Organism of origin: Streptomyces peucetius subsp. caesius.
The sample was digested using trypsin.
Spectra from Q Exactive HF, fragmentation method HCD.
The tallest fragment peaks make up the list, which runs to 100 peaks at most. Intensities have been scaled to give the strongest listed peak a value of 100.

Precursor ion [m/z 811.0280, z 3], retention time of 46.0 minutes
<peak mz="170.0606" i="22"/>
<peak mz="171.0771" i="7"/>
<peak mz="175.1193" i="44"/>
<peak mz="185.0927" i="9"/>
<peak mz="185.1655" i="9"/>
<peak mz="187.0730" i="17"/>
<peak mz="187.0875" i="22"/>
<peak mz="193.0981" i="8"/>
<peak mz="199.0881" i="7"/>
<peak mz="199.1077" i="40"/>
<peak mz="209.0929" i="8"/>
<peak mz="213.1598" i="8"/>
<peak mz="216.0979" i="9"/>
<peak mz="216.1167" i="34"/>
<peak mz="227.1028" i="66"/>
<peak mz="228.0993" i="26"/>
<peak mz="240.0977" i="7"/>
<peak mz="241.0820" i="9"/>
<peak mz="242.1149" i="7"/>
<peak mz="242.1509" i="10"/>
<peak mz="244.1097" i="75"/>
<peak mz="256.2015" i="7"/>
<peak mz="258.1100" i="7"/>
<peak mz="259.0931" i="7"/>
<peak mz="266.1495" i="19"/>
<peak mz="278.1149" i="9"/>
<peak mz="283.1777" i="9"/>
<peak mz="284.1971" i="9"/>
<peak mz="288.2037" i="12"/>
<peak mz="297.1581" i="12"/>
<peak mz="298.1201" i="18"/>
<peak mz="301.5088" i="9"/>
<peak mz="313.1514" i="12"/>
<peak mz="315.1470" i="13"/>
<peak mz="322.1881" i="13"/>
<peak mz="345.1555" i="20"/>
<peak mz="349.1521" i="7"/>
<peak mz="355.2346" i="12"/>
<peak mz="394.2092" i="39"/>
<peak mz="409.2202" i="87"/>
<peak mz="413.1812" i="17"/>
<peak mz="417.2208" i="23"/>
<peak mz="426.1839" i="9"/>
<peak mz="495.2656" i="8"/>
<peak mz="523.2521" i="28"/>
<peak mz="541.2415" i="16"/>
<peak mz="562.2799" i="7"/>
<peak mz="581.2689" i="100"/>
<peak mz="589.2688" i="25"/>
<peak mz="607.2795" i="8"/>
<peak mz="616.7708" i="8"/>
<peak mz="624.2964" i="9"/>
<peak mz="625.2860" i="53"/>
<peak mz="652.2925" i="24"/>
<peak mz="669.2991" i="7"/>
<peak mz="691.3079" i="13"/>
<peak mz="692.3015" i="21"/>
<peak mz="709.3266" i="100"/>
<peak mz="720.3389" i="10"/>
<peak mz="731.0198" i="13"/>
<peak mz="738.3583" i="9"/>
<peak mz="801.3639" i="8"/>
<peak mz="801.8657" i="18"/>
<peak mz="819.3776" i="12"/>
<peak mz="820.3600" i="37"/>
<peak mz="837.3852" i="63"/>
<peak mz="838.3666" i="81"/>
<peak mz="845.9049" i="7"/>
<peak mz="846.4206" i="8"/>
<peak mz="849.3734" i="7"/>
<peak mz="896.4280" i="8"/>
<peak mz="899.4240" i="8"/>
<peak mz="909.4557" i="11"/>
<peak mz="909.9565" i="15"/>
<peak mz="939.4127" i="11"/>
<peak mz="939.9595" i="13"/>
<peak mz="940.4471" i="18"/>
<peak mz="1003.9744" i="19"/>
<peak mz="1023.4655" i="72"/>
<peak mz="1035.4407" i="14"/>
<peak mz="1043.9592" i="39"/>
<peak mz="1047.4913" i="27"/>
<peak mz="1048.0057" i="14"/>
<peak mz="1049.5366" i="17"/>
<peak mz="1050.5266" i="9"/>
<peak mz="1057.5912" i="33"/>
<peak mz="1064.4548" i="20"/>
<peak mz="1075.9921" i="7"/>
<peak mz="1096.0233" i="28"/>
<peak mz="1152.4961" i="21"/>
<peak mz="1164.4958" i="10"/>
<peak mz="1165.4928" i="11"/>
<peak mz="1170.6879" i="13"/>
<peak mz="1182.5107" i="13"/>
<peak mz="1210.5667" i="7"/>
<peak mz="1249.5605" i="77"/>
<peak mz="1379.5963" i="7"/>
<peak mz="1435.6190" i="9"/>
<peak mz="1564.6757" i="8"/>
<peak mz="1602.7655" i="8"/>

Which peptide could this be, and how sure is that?
GWTPPAQEEGEPEWQQGDSFR
Certainty: confident
Could also be: -

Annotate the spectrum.
175.12 (y1), 187.07 (internal EG), 199.11 (internal TP), 209.09 (internal EP-H2O), 216.12 (a2), 227.10 (internal EP), 240.10 (internal QE-H2O), 241.08 (internal EE-H2O), 244.11 (b2), 258.11 (internal QE), 259.09 (internal EE), 266.15 (internal PPA), 297.16 (internal PAQ), 315.15 (internal WQ), 322.19 (y2), 345.16 (b3), 394.21 (internal PPAQ), 409.22 (y3), 413.18 (internal PEW), 523.25 (internal PPAQE), 541.24 (internal PEWQ), 581.27 (y5), 616.77 (y10-NH3(2+)), 625.29 (y10(2+)), 652.29 (internal PPAQEE), 669.30 (internal PEWQQ), 692.30 (y6-NH3), 709.33 (y6), 738.36 (b7), 819.38 (y7-H2O), 820.36 (y7-NH3), 837.39 (y7), 1023.47 (y8), 1043.96 (y18(2+)), 1164.50 (b11-H2O), 1165.49 (b11-NH3), 1182.51 (b11), 1249.56 (y10), 1435.62 (y12), 1564.68 (y13)

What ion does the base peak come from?
That peak, m/z 709.3266, is y6: the last 6 residues (QGDSFR), charge 1+.

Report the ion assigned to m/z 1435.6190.
The signal at m/z 1435.6190 corresponds to y12, namely the last 12 residues (GEPEWQQGDSFR), charge 1+.